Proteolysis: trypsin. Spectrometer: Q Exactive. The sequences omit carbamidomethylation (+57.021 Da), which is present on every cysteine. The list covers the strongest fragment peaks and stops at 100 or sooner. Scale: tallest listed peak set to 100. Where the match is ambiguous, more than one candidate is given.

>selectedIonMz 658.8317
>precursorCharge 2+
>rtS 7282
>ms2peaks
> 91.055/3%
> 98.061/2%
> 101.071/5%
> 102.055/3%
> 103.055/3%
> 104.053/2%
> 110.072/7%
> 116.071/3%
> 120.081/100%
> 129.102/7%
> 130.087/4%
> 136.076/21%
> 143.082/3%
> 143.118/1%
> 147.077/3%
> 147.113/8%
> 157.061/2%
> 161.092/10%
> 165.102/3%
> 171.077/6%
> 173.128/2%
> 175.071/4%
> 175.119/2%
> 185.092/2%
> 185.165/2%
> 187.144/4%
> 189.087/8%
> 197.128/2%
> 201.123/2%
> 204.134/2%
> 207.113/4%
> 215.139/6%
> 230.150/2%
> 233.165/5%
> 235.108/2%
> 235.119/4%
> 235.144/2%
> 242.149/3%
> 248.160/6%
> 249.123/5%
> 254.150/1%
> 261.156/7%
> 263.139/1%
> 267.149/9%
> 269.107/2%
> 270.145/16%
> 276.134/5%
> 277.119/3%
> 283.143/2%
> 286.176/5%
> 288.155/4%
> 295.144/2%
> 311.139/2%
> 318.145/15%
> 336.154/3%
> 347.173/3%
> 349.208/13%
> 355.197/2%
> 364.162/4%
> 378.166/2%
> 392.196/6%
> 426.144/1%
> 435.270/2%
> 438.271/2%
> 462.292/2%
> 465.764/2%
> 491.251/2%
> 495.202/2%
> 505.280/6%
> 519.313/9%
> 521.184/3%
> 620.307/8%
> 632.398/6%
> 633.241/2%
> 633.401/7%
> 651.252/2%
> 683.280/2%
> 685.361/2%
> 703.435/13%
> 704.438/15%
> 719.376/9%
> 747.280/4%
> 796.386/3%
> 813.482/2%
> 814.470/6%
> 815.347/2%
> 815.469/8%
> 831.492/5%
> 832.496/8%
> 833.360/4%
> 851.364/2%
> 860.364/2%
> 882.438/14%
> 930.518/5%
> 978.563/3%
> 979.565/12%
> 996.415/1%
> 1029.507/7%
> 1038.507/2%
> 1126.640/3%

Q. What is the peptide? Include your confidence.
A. SSLFYVDLMGGK
Assignment confidence: near certain, 99%

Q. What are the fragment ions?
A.
- 120.081: imm F
- 136.076: imm Y
- 270.145: b3-H2O
- 882.438: y8
- 719.376: y7
- 620.307: y6
- 147.113: y1
- 129.102: y1-H2O
- 1029.507: y9
- 261.156: y3
- 392.196: y4
- 505.280: y5
- 288.155: b3
- 175.071: b2
- 130.087: y1-NH3
- 147.077: a2
- 201.123: int SL
- 173.128: int SL-CO
- 283.143: int FY-CO
- 157.061: b2-H2O
- 235.144: int YV-CO
- 378.166: int YVD
- 204.134: y2
- 491.251: int YVDL
- 104.053: imm M
- 311.139: int FY
- 263.139: int YV
Probably mixed in: TSFFQALGITTK [z=2] - b2 189.087, y2 248.160, b3 336.154, y3 349.208, y4 462.292, y5 519.313, y6 632.398, y7 703.435, y8 831.492, y9 978.563